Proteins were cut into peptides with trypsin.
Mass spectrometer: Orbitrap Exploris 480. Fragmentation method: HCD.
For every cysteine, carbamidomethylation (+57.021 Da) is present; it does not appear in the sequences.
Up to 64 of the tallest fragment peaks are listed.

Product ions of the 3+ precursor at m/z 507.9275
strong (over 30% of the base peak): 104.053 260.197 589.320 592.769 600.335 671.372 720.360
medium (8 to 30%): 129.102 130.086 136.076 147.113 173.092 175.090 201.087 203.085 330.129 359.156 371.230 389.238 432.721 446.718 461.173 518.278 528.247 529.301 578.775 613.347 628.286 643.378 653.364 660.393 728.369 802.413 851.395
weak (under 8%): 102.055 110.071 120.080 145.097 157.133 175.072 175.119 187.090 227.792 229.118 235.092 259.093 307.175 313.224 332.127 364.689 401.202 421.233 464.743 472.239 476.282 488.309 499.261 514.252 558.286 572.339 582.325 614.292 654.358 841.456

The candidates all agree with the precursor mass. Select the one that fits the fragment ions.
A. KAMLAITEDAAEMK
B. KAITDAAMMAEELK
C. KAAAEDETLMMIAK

B (KAITDAAMMAEELK).

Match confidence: firm, 99%
Peak annotations: imm E 102.055, imm M 104.053, y(1)-H2O 129.102, y(1)-NH3 130.086, y(1) 147.113, int. AE-CO 173.092, int. AM-CO 175.090, int. AE 201.087, int. AM 203.085, int. EE 259.093, y(2) 260.197, b(3) 313.224, int. AEE 330.129, int. MAE 332.127, int. TDAA 359.156, y(3)-H2O 371.230, y(3) 389.238, int. AITD 401.202, int. MAEE 461.173, y(4) 518.278, b(5) 529.301, a(6) 572.339, b(6)-H2O 582.325, y(5) 589.320, b(6) 600.335, a(7) 643.378, b(7)-H2O 653.364, b(7) 671.372, y(6) 720.360, b(8) 802.413, y(7) 851.395